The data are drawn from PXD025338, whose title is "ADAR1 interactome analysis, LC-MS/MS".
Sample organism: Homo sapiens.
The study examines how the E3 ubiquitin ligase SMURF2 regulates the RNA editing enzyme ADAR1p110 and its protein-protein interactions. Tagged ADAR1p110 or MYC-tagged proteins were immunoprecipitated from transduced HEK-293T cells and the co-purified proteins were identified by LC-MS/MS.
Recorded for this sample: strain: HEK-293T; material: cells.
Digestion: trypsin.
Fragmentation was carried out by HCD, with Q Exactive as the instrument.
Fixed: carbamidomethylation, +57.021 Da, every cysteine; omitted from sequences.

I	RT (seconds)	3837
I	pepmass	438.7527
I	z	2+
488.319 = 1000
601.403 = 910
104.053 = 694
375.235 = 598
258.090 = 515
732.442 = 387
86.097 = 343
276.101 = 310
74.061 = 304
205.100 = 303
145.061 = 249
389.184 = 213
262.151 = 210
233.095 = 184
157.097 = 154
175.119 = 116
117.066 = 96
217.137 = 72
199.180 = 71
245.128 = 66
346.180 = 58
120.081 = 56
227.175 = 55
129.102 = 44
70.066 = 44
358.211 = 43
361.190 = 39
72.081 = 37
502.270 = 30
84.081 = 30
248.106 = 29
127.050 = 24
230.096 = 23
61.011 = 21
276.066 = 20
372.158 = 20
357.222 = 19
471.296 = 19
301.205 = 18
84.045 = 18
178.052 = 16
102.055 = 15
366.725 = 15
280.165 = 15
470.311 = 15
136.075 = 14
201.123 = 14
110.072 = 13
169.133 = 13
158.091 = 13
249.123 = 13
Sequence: [Carbamyl]-TMLLLSR
Assignment confidence: 0.90
PTMs: carbamylation on the N-terminus
Chemical formula: C37H69N11O11S
Error: +1.1 ppm
Matched intensity: 83%
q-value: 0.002
Observed mass: 875.491 Da
Order taken from the database: none
Peak identities: 74.061 -> Imm-T, 86.097 -> Imm-L/I, 104.053 -> Imm-M, 117.066 -> a1, 145.061 -> b1, 158.091 -> y1-NH3, 175.119 -> y1, 199.180 -> internal-LL-CO, 201.123 -> internal-LS, 227.175 -> internal-LL, 248.106 -> a2, 258.090 -> b2-H2O, 262.151 -> y2, 276.101 -> b2, 301.205 -> y5^2, 357.222 -> y3-H2O, 358.211 -> y3-NH3, 361.190 -> a3, 366.725 -> y6^2, 375.235 -> y3, 389.184 -> b3, 470.311 -> y4-H2O, 471.296 -> y4-NH3, 488.319 -> y4, 502.270 -> b4, 601.403 -> y5, 732.442 -> y6